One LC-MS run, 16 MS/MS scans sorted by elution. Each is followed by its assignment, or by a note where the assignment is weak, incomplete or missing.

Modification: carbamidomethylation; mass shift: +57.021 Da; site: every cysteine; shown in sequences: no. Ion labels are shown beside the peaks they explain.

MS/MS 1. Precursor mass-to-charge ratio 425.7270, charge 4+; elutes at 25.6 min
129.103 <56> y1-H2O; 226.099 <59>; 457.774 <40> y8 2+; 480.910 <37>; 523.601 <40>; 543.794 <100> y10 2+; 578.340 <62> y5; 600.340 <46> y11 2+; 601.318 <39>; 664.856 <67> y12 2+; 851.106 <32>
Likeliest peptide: IEEELGDKAHFAGRK
Posterior probability: 90%

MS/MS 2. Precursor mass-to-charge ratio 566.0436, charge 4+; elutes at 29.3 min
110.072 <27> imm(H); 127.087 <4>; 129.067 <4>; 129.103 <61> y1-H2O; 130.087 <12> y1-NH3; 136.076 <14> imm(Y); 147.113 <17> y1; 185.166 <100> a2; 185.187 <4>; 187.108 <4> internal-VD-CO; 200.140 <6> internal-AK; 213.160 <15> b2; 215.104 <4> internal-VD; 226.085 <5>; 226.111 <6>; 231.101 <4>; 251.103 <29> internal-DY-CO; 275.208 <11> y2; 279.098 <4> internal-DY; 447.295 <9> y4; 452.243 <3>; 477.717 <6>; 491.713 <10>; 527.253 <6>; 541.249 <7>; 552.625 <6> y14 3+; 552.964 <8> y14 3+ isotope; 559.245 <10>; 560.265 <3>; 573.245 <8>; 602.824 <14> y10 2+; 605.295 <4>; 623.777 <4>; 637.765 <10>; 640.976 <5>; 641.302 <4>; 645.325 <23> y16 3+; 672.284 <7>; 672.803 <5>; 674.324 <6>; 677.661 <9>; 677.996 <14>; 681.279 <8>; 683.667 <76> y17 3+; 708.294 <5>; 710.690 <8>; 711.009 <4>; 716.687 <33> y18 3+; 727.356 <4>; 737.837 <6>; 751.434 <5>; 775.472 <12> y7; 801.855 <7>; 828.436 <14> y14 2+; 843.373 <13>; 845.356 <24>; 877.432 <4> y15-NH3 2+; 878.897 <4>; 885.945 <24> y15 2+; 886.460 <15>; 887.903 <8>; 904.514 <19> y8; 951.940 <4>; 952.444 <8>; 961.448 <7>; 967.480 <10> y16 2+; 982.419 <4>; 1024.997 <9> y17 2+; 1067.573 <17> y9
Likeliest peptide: LVDYDSARHHYESLQTAKK
Posterior probability: 99%

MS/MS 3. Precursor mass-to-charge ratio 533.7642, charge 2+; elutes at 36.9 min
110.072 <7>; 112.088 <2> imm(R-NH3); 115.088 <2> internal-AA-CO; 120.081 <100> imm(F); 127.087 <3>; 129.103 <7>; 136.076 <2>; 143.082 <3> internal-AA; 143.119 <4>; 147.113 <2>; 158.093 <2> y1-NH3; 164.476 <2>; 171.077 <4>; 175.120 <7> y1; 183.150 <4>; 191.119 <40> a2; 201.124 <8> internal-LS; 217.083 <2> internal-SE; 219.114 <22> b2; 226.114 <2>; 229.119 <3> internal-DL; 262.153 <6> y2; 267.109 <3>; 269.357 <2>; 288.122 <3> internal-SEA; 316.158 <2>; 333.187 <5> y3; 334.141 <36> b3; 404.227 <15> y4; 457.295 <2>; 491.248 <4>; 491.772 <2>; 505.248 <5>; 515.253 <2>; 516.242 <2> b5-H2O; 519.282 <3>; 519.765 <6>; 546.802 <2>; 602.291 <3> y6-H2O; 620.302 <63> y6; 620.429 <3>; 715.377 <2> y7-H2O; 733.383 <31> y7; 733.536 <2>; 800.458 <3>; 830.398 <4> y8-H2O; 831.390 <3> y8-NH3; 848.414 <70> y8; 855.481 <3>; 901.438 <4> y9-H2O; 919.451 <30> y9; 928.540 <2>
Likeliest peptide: FADLSEAASR
Posterior probability: 99%

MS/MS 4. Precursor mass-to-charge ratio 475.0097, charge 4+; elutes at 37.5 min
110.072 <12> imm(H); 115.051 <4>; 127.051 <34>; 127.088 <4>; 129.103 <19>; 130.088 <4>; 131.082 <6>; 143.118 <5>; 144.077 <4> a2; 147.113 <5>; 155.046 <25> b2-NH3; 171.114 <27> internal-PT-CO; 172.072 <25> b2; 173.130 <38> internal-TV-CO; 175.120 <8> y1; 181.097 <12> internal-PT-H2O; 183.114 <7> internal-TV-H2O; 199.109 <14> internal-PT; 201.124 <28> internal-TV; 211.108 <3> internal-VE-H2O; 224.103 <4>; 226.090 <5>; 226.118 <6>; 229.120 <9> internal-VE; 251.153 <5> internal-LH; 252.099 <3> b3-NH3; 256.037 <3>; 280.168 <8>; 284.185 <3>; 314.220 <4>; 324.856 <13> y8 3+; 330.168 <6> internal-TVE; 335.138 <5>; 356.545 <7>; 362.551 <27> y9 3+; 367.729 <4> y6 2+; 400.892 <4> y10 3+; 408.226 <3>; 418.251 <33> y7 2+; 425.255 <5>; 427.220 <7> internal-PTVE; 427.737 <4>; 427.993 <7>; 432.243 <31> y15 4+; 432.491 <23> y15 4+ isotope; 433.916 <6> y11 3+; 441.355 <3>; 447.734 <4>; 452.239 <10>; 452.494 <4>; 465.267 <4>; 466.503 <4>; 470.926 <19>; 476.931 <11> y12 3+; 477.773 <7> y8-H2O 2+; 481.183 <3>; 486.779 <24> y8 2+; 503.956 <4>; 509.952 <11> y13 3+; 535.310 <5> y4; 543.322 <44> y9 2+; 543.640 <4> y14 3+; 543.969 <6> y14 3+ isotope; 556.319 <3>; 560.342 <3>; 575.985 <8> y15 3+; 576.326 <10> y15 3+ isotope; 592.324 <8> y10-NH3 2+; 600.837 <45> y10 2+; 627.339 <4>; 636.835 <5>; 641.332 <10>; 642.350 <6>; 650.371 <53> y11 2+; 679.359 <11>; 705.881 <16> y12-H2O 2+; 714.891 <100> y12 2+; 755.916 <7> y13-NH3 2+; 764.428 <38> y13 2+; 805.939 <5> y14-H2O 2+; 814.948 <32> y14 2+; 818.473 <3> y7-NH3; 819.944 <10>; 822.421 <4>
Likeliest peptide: GNPTVEVDLHTAKGRFR
Posterior probability: 99%

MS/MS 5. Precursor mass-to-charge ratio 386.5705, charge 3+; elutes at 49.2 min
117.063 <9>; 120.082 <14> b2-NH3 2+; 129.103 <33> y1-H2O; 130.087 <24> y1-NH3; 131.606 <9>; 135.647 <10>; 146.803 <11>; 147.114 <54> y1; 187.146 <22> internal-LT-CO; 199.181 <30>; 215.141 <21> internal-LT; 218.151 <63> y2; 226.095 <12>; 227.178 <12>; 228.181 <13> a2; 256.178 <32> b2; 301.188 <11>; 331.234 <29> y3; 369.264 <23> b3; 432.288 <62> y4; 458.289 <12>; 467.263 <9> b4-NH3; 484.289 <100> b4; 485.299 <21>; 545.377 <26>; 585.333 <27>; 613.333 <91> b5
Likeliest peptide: RVLDELTLAK
Posterior probability: 99%

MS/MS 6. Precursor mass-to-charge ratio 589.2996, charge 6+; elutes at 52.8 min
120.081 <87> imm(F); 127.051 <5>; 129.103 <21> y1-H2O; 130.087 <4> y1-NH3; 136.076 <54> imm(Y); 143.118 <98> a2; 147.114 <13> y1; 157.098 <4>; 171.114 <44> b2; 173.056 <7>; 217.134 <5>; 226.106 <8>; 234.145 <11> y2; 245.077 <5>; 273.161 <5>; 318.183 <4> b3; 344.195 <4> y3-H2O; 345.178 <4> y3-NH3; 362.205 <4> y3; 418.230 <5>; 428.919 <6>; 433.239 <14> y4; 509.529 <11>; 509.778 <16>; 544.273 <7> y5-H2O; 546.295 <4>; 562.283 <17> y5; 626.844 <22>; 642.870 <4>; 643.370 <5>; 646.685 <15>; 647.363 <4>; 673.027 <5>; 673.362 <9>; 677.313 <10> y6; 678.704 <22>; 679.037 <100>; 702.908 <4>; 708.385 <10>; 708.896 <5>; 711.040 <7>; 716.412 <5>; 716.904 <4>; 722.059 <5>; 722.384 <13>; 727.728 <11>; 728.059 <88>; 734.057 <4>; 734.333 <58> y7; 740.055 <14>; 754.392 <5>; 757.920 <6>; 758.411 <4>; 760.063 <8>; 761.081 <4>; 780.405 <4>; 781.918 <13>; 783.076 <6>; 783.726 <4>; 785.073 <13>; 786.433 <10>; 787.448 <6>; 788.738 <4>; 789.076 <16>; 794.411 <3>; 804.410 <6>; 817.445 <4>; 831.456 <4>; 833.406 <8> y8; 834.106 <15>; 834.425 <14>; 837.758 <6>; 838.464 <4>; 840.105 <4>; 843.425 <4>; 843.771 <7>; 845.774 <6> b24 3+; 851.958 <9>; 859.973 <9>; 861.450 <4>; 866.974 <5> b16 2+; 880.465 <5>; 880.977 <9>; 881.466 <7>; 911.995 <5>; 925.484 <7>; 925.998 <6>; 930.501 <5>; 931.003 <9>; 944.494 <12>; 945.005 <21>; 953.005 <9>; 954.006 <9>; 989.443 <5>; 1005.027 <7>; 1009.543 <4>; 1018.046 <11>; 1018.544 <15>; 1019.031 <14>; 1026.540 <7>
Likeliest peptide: AVFPSIVGRPRHQGVMVGMGQKDSYVGDEAQSK
Posterior probability: 90%

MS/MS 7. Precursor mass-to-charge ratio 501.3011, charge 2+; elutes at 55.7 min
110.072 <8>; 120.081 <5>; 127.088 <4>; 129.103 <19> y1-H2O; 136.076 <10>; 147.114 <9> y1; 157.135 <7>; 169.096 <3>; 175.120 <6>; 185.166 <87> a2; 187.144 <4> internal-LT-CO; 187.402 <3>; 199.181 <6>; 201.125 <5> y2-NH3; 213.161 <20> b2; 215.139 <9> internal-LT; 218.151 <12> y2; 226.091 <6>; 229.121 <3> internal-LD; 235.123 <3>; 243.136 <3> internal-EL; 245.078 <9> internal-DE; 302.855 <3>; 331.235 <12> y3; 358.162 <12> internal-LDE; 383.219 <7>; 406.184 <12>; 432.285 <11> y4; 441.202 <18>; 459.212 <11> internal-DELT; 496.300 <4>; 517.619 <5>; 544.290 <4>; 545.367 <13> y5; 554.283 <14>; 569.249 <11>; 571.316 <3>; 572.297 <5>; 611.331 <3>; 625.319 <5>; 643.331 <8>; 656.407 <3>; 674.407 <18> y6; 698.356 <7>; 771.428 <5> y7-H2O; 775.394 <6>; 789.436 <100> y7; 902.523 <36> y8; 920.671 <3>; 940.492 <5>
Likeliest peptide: VLDELTLAK
Posterior probability: 99%

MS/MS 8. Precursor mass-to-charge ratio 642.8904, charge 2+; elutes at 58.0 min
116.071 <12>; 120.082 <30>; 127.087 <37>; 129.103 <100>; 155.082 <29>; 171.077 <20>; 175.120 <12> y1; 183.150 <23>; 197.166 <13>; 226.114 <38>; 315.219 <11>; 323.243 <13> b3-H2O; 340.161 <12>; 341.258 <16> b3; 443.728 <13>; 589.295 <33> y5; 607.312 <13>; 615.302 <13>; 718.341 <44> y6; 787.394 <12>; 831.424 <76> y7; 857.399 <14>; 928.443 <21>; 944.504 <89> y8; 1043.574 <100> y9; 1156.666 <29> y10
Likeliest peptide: KLVILEGDLER
Posterior probability: 45%
Other contenders: KLVIIEGDLER 45%
I/L variants: identical fragment masses.

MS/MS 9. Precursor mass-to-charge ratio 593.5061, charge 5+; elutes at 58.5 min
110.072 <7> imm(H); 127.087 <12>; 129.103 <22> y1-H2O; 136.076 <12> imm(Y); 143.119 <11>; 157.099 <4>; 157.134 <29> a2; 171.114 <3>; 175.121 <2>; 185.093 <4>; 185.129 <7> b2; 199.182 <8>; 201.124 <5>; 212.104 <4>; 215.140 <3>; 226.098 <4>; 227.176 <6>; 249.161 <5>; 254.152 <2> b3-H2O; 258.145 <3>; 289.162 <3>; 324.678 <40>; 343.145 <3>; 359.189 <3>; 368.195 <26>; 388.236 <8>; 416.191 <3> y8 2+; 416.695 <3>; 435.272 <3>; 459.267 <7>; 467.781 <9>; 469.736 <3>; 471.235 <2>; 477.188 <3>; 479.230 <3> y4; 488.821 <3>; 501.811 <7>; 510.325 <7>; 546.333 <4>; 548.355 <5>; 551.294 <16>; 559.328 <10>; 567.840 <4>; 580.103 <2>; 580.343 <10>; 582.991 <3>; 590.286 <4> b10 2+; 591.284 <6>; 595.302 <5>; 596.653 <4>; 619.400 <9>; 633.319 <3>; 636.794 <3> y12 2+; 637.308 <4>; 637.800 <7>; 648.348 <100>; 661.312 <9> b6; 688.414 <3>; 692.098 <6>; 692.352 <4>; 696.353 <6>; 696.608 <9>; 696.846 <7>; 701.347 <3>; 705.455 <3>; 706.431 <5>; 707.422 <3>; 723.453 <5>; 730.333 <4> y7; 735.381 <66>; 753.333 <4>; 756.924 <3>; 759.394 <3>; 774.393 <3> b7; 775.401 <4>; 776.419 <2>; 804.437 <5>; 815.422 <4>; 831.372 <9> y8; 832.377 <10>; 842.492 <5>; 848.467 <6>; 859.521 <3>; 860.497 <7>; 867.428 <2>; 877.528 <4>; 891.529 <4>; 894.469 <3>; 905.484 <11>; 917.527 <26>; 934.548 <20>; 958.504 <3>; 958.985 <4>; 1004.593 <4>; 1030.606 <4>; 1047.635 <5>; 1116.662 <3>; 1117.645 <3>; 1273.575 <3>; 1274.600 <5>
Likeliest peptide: ALSDHHIYLEGTLLKPNMVTGGHACTK
Posterior probability: 90%

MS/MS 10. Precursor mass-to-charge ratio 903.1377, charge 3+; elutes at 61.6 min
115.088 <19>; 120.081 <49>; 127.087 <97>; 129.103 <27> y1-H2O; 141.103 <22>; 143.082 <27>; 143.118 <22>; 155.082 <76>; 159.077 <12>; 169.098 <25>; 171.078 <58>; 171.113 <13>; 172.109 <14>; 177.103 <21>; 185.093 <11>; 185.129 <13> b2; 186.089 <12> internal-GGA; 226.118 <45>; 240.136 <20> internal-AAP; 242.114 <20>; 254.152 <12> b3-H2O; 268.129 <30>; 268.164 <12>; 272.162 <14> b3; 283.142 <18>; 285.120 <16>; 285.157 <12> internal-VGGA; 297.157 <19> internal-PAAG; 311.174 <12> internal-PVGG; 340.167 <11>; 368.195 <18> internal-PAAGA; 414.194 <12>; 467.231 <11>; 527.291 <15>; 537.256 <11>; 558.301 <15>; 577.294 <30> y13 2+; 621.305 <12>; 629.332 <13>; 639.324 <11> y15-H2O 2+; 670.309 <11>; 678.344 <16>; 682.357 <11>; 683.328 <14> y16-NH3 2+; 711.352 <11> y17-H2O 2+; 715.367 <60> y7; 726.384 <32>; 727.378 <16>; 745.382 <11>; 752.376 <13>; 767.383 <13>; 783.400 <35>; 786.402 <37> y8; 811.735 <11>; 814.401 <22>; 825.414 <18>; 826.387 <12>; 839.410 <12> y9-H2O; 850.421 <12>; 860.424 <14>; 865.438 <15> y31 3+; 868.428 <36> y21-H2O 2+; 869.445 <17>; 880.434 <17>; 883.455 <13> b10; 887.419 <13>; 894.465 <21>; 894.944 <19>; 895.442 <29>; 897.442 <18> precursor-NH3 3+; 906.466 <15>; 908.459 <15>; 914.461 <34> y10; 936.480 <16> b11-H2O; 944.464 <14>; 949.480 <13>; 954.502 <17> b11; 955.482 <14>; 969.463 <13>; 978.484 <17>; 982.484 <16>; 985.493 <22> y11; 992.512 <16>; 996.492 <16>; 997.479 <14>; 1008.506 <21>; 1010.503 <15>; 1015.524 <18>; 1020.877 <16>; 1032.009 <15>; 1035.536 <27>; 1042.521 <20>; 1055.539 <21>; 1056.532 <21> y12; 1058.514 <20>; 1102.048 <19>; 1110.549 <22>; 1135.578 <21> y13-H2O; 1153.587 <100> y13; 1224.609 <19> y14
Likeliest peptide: LASMPVGGAVAVSAGGSAAPAAGAAPAAAEEK
Posterior probability: 90%

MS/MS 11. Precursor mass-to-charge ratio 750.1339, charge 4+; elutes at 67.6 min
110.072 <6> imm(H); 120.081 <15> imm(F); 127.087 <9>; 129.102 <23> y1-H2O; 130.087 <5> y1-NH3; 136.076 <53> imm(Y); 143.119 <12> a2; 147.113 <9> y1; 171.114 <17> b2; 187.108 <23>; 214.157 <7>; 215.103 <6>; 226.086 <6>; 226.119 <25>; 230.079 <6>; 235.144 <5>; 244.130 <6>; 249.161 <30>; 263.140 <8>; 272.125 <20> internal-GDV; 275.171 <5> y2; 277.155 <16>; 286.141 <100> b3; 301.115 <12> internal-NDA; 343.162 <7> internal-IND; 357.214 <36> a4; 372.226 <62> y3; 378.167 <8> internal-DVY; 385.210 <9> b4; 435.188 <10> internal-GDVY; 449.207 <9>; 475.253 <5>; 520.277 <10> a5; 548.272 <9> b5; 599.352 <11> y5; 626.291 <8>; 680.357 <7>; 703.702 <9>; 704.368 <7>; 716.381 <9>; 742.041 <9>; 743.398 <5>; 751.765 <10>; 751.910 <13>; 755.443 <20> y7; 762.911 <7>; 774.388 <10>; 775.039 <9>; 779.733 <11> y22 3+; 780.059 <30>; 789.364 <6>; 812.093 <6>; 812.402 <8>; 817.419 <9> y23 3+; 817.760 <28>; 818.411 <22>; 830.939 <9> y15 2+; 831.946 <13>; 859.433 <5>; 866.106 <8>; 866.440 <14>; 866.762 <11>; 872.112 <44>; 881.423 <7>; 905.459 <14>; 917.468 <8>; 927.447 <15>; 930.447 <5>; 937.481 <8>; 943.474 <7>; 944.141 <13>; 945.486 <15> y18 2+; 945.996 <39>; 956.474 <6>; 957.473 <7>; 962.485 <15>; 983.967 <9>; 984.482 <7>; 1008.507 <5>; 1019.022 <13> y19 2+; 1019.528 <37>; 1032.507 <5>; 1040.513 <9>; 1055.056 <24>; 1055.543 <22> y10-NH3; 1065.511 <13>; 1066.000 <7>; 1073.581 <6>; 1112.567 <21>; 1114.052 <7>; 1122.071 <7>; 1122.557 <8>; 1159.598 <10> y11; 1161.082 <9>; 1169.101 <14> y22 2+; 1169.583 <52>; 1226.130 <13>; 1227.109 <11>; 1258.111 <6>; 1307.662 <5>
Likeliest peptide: LGDVYINDAFGTAHRAHSSMVGVNLPQK
Posterior probability: 99%

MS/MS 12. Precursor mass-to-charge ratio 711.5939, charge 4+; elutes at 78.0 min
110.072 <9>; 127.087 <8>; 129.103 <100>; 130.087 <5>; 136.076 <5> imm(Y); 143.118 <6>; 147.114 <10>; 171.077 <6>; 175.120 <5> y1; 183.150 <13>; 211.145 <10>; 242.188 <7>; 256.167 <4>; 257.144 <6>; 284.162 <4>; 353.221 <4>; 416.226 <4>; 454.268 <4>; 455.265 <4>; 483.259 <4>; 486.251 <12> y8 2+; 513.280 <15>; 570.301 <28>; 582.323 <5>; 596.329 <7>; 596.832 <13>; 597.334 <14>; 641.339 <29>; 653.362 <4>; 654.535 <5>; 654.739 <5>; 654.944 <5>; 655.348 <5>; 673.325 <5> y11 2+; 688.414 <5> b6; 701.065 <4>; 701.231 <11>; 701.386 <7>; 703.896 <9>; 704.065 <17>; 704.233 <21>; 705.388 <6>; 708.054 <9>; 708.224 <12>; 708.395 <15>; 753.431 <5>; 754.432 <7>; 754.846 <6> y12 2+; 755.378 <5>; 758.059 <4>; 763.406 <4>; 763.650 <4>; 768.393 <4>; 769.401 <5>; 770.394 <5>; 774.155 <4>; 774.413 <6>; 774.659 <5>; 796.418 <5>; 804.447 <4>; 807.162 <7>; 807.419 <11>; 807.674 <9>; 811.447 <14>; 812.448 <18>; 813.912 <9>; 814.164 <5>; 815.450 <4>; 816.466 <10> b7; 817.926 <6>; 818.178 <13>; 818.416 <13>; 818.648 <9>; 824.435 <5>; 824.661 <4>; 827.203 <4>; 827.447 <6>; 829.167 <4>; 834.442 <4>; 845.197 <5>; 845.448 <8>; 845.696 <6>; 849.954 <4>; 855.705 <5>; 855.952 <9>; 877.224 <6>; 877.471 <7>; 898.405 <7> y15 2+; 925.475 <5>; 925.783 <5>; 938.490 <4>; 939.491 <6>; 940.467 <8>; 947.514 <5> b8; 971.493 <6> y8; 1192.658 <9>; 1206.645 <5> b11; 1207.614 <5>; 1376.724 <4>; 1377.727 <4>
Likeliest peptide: SFRILAQMTGTEYMQDPDEDALRR
Posterior probability: 90%

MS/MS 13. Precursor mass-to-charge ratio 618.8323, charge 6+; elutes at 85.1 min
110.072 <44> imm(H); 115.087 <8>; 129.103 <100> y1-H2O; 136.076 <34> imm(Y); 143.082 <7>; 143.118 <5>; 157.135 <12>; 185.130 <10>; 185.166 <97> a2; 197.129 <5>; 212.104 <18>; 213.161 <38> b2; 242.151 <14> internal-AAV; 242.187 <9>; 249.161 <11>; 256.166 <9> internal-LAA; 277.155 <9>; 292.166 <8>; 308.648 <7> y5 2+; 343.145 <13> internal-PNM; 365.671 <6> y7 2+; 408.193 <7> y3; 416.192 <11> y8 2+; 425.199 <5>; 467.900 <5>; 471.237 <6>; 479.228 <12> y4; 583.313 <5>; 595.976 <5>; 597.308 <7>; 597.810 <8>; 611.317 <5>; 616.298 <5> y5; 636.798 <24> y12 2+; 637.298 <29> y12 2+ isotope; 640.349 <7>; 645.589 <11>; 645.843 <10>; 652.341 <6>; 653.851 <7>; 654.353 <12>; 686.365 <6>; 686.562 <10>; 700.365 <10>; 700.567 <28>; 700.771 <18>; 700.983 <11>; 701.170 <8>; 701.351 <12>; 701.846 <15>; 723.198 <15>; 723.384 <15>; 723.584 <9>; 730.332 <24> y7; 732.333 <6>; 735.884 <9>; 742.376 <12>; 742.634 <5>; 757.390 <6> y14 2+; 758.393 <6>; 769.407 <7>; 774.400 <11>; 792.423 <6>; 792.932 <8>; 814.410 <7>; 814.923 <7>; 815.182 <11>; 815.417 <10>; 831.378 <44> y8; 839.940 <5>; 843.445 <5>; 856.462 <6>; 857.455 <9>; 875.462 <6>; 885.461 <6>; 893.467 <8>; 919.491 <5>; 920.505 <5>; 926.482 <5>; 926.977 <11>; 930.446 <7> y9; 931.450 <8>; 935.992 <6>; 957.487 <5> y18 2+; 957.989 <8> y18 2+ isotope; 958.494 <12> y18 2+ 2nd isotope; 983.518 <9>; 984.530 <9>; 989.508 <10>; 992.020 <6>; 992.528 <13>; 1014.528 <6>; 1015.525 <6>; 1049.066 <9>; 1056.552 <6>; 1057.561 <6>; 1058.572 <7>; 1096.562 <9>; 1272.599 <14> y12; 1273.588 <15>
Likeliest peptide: VLAAVYKALSDHHIYLEGTLLKPNMVTGGHACTK
Posterior probability: 90%

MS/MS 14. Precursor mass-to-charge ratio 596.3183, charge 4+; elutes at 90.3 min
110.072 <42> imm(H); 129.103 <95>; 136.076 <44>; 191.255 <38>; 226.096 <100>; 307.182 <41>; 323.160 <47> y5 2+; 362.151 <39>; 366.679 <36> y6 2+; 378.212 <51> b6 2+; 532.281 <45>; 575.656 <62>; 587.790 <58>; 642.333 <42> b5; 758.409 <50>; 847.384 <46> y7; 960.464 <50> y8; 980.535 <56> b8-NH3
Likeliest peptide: RQNKDLIELQALIDSHFEGR
Posterior probability: 90%

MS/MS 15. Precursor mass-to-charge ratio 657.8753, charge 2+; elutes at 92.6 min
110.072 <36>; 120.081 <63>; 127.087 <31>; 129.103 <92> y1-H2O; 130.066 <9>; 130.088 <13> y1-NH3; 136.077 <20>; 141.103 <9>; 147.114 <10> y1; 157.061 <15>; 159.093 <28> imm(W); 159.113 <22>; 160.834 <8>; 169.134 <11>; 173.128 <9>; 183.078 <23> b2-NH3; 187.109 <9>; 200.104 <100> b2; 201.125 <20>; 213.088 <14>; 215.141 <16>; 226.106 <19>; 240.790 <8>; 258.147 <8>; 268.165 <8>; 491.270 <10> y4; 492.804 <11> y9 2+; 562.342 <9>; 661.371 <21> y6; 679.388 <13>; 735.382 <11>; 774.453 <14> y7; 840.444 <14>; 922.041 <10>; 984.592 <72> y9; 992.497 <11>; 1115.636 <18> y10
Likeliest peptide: AQMPILGLGTWK
Posterior probability: 90%

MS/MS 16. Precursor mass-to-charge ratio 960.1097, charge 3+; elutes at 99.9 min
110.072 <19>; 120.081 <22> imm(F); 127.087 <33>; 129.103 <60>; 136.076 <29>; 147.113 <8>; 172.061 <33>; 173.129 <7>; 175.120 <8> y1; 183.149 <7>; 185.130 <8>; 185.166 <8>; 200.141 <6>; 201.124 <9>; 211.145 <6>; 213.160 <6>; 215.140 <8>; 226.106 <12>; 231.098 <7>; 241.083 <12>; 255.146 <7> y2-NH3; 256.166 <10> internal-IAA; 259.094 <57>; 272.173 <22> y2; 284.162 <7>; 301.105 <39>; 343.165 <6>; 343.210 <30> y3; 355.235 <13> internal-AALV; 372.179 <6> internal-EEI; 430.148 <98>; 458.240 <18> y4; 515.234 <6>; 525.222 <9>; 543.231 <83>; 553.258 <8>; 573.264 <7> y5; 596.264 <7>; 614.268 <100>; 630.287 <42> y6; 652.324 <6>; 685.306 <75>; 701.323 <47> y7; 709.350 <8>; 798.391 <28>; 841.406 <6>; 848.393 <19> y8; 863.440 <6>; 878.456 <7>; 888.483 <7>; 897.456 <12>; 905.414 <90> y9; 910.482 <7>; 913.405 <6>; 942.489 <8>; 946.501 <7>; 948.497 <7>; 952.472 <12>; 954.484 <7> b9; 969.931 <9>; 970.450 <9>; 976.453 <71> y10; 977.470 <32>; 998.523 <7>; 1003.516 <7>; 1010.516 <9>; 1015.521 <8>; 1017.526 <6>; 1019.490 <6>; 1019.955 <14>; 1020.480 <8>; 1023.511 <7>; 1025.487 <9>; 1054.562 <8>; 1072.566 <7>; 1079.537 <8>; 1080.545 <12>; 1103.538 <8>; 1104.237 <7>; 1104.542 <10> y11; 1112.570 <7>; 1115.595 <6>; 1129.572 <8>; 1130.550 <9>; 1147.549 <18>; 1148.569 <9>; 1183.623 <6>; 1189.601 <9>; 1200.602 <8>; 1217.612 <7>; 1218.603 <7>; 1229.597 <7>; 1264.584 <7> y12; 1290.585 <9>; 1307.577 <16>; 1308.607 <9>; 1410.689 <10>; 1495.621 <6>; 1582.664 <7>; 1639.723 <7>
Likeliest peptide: (+42.01)-ADEEIAALVVDNGSGMCKAGFAGDDAPR
Posterior probability: 90%

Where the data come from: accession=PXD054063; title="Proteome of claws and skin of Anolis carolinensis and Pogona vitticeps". Organisms in this study: Anolis carolinensis and Pogona vitticeps. Tissue lysed in urea/thiourea/CHAPSO/DTT at 70 °C, homogenized, reduced, alkylated, SP3 bead cleanup, trypsin/LysC digestion, SPE; nano-LC Ultimate 3000 with Orbitrap Exploris 480 and FAIMS. Conditions of this sample: material: back skin. The sample was digested using trypsin. Run on Orbitrap Exploris 480, fragmented with HCD.